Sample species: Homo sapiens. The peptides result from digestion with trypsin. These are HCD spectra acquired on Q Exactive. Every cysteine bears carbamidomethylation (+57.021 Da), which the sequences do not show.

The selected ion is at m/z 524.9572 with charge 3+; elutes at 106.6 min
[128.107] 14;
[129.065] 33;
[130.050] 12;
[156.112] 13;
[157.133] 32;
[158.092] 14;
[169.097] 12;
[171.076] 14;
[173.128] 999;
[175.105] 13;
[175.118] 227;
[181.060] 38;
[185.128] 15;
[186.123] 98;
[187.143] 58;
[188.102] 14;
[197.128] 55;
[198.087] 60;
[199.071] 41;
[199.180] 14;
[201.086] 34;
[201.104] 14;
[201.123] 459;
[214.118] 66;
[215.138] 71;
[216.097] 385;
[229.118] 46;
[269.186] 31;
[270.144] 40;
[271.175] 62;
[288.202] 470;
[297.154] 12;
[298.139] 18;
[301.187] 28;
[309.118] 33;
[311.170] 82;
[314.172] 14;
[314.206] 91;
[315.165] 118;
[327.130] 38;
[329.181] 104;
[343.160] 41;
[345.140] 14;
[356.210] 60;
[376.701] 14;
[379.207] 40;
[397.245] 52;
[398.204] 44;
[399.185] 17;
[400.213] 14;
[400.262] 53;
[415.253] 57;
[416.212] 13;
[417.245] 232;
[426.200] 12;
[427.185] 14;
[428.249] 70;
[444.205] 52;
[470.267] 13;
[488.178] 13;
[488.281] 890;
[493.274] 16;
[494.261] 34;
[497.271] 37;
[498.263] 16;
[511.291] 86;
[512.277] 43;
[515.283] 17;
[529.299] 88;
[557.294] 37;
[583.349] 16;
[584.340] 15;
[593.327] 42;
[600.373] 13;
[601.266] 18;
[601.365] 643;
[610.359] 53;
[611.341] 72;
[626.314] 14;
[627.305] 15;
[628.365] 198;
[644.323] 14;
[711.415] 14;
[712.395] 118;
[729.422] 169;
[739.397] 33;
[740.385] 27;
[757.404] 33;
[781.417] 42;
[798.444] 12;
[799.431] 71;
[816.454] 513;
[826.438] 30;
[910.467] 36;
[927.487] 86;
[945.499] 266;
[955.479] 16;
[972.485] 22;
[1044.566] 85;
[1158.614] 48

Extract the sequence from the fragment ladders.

The precursor is at m/z 524.9572, its charge is 3+, and its neutral mass is 1571.850 Da.

y series, C-terminal residue first, counted from water plus a proton (19.018):
y1 175.118: +156.100 = R
y2 288.202: +113.084 = L/I
y3 417.245: +129.043 = E
y4 488.281: +71.036 = A
y5 601.365: +113.084 = L/I
y6 729.422: +128.057 = Q
y7 816.454: +87.032 = S
y8 945.499: +129.045 = E
y9 1044.566: +99.067 = V
y10 1158.614: +114.048 = N
Going from the last y ion to the whole peptide (MH+): 414.24 = an unresolved gap

Here is the b series, read from the N-terminus and starting from a proton (1.007):
b2 201.123: +200.116 = a gap that fits L/I + S, or T + V (order open)
b3 314.206: +113.083 = L/I
b4 415.253: +101.047 = T
b5 529.299: +114.046 = N
b6 628.365: +99.066 = V
b7 757.404: +129.039 = E

That gives [200.116]LTNVESQLAELR; these steps do not settle the rest. Read L as L or I.

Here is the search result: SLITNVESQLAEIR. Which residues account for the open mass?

200.116 Da is SL, whose residues add up to 200.116.
The peptide's calculated mass is 1571.852 Da.

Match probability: 99%
Ion assignments:
157.133: internal LA-CO
158.092: y1-NH3
173.128: a2
175.118: y1
185.128: internal LA
186.123: internal NV-CO
187.143: internal IT-CO
188.102: internal TN-CO
197.128: internal IT-H2O
198.087: internal TN-H2O
201.086: internal AE
201.123: b2
214.118: internal NV
215.138: internal IT
216.097: internal TN
229.118: internal VE
271.175: y2-NH3
288.202: y2
297.154: internal TNV-H2O
301.187: y5^2
311.170: internal ITN-H2O
314.172: internal LAE
314.206: b3
315.165: internal TNV
327.130: internal ESQ-H2O
329.181: internal ITN
343.160: internal NVE
345.140: internal ESQ
356.210: y6-H2O^2
397.245: b4-H2O
400.213: y3-NH3
415.253: b4
417.245: y3
428.249: internal ITNV
444.205: internal TNVE
470.267: y4-H2O
488.281: y4
511.291: b5-H2O
529.299: b5
583.349: y5-H2O
584.340: y5-NH3
600.373: a6
601.365: y5
610.359: b6-H2O
611.341: b6-NH3
628.365: b6
711.415: y6-H2O
712.395: y6-NH3
729.422: y6
739.397: b7-H2O
740.385: b7-NH3
757.404: b7
798.444: y7-H2O
799.431: y7-NH3
816.454: y7
927.487: y8-H2O
945.499: y8
955.479: b9-NH3
1044.566: y9
1158.614: y10